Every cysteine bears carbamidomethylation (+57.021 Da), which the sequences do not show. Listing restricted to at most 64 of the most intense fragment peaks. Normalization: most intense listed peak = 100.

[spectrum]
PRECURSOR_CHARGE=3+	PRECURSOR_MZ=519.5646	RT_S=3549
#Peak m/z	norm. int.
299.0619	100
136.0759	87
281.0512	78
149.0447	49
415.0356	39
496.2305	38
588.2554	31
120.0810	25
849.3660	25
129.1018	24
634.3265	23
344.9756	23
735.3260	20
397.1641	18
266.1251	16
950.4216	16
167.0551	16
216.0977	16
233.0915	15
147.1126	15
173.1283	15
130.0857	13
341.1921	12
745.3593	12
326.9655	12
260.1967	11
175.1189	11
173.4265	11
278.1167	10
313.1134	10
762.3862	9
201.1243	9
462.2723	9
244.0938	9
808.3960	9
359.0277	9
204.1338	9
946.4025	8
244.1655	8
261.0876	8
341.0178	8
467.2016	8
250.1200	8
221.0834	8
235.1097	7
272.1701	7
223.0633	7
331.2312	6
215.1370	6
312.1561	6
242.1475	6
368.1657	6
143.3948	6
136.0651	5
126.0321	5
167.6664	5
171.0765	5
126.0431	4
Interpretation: YNESLTNFSCHGK
How sure: 99%
Not ruled out: none in contention
Formula: C66H97N19O23S; Intensity explained: 32%; Bond coverage: 8 of 12; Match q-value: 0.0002; Protein match: CCR4-NOT transcription complex subunit 6 (CNOT6, Q9ULM6); Position in protein: 442-454; Protein's organism: Homo sapiens; Order not fixed by the main ion series: Y1-N2, E3-L5, S9-C10
Fragment ions:
147.1126,y1
204.1338,y2
341.1921,y3
588.2554,y5
735.3260,y6
368.1657,y6^2
849.3660,y7
950.4216,y8
278.1167,b2
129.1018,y1-H2O
130.0857,y1-NH3
467.2016,y8-NH3^2
261.0876,b2-NH3
250.1200,a2
120.0810,F immonium
136.0759,Y immonium

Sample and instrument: The sample was taken from Homo sapiens. Recorded for this sample: strain: HEK293T; material: cells; genotype: 3x-FLAG empty vector; treatment: anti-FLAG pull-down; extract: anti-FLAG immunoprecipitation. For digestion, trypsin was used. Spectra were recorded on Orbitrap Fusion using HCD fragmentation.